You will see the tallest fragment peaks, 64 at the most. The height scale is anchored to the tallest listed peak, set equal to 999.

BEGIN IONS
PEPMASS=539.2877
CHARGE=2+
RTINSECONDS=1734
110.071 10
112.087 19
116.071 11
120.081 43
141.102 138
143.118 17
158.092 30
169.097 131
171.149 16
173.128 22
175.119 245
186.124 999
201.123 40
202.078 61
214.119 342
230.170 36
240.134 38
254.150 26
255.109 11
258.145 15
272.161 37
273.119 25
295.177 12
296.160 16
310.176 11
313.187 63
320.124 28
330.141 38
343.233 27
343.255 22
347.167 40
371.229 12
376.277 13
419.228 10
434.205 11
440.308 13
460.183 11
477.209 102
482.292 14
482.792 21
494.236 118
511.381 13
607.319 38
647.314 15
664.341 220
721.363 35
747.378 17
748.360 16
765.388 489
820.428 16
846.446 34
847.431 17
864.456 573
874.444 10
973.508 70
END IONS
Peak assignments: y1+ 175.119 | y3+ 347.167 | y4+ 494.236 | y5+ 607.319 | y6+ 664.341 | y7+ 765.388 | y8+ 864.456 | b2+ 214.119 | b3+ 313.187 | y1-NH3+ 158.092 | y2-NH3+ 273.119 | y3-NH3+ 330.141 | y4-NH3+ 477.209 | y6-NH3+ 647.314 | y7-H2O+ 747.378 | y7-NH3+ 748.360 | y8-H2O+ 846.446 | y8-NH3+ 847.431 | b3-H2O+ 295.177 | b3-NH3+ 296.160 | a2+ 186.124 | int(VT-CO) 173.128 | int(VT) 201.123 | int(VTG-H2O) 240.134 | int(TGI-H2O) 254.150 | int(VTG) 258.145 | int(TGI) 272.161 | int(FGD) 320.124 | int(VTGI) 371.229 | int(TGIF) 419.228 | immonium R-NH3 112.087 | immonium F 120.081
Peptide matches:
#1 NVVTGIFGDR (99%)
Share of listed intensity explained: 84%
Bond coverage: 7 of 9
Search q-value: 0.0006
Residues whose order the peaks leave open: N1-V2, G8-D9

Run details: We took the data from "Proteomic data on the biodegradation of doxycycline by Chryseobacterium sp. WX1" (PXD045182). The sample analysed here came from Chryseobacterium sp. P567. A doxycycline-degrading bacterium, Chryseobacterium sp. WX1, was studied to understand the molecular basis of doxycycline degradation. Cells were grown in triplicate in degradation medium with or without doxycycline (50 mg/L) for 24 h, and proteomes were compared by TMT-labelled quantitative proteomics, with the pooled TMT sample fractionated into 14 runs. Conditions of this sample: strain: WX1; material: cells; time: 24 h; medium: doxycycline degradation medium. Proteolysis was carried out with trypsin. Tandem mass spectra were obtained on Orbitrap Exploris 480 by means of HCD fragmentation.